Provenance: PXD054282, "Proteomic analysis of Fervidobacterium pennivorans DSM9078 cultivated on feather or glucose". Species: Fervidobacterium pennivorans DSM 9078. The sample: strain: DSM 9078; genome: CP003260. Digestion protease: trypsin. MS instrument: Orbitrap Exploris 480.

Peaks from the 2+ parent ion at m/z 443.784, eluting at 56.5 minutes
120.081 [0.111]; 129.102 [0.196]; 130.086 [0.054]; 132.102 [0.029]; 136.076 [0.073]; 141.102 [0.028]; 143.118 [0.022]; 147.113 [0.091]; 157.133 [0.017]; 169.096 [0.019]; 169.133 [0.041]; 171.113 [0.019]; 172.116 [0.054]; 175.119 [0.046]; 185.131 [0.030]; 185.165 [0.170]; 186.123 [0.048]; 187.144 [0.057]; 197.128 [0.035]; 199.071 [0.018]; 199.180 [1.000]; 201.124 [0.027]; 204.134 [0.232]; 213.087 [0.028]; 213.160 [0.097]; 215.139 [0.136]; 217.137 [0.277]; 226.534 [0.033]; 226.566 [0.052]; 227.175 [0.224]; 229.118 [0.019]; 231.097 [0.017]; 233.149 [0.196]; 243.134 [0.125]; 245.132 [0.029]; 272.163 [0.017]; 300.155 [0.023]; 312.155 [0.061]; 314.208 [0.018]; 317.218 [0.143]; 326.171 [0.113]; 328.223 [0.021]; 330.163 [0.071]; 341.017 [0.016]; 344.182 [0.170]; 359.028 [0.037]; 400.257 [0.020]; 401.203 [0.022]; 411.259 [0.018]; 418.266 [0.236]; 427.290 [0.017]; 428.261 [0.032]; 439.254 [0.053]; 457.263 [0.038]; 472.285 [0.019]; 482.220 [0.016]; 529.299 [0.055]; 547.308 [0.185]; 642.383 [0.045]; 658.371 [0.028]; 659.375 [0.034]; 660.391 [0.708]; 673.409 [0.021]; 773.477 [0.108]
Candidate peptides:
1. LIIETLGK	99%
Formula: C41H75N9O12; Backbone bonds with an ion: 7 of 7; From protein: HEAT repeat-containing protein (Ferpe_1712, H9UE25); Residues: 173-180; Observed mass: 885.553 Da; Order taken from the database: none
Explained peaks:
* 199.180 = a2
* 660.391 = y6
* 418.266 = y4
* 204.134 = y2
* 227.175 = b2
* 129.102 = y1-H2O
* 547.308 = y5
* 344.182 = int. IET
* 317.218 = y3
* 215.139 = int. TL
* 243.134 = int. IE
* 326.171 = int. IET-H2O
* 773.477 = y7
* 147.113 = y1
* 187.144 = int. TL-CO
* 529.299 = y5-H2O
* 130.086 = y1-NH3
* 186.123 = y2-H2O
* 642.383 = y6-H2O
* 457.263 = int. IIET
* 197.128 = int. TL-H2O
* 213.087 = int. ET-H2O
* 201.124 = y4-NH3++
* 401.203 = int. ETLG
* 143.118 = int. LG-CO
* 400.257 = y4-H2O
* 171.113 = int. LG
* 231.097 = int. ET
* 272.163 = int. TLG